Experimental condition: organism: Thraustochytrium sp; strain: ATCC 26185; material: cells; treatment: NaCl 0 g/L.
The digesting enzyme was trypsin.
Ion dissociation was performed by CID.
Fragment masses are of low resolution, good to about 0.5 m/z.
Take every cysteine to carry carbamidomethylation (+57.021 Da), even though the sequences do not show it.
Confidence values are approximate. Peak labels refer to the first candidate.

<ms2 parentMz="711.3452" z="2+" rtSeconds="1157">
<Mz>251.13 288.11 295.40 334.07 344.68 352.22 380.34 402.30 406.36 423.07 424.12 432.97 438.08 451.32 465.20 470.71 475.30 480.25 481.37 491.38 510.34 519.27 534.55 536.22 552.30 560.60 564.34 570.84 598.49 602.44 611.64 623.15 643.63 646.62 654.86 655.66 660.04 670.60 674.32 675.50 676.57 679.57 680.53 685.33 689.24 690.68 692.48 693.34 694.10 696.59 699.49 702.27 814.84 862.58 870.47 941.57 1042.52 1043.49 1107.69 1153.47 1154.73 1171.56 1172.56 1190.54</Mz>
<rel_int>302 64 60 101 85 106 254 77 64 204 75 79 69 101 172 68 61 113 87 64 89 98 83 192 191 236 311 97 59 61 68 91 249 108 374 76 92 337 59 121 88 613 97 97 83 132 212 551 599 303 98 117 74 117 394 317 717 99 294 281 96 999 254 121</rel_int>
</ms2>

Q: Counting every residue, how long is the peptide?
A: 13 amino acid residues.

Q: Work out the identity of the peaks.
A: 402.30 -> y4 | 870.47 -> y8 | 941.57 -> y9 +A | 1042.52 -> y10 +T | 1171.56 -> y11 +E | 654.86 -> y12^2 +H | 251.13 -> b2 +LH | 380.34 -> b3 +E | 552.30 -> b5 +TA | 1190.54 -> b11 | 352.22 -> a3 | 702.27 -> precursor-18^2 | 1043.49 -> y10 iso1

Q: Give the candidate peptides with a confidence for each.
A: LHETAYM(ox)GTGLGR, 0.99